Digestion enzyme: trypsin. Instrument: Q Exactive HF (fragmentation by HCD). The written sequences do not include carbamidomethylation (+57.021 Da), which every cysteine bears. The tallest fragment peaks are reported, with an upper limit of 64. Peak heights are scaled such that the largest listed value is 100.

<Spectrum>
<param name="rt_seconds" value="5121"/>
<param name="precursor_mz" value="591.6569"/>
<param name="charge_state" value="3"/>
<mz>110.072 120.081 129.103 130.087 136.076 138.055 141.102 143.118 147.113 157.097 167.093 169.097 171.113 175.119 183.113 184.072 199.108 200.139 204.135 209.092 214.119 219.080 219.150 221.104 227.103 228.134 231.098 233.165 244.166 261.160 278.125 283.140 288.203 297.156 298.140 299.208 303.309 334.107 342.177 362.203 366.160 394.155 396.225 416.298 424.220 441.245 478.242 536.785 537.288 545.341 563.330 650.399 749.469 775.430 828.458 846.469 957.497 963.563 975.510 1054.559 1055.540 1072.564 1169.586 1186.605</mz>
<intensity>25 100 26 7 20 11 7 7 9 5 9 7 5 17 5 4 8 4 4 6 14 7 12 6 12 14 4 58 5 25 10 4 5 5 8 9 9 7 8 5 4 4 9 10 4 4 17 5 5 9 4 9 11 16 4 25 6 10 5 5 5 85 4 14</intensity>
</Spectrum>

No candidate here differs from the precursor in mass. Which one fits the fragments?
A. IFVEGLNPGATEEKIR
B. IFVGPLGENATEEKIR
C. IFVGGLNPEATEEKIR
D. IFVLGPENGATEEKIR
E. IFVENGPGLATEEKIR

Candidate C: IFVGGLNPEATEEKIR. The b and y ions that match come to 7 for A, 7 for B, 11 for C, 7 for D and 7 for E.

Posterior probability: 99%
Matched peaks: y1 at 175.119, y2 at 288.203, y3 at 416.298, y4 at 545.341, y6 at 775.430, y7 at 846.469, y8 at 975.510, y9 at 1072.564, y9²⁺ at 536.785, y10 at 1186.605, b2 at 261.160, y3-NH3²⁺ at 200.139, y7-H2O at 828.458, y8-H2O at 957.497, y9-H2O at 1054.559, y9-NH3 at 1055.540, y10-NH3 at 1169.586, a2 at 233.165, internal VG-CO at 129.103, internal GL-CO at 143.118, internal VG at 157.097, internal GL at 171.113, internal PE-CO at 199.108, internal PE-H2O at 209.092, internal VGG at 214.119, internal PE at 227.103, internal LN at 228.134, internal TE at 231.098, internal PEA at 298.140, internal GGLN at 342.177, imm F at 120.081, y9²⁺ 13C at 537.288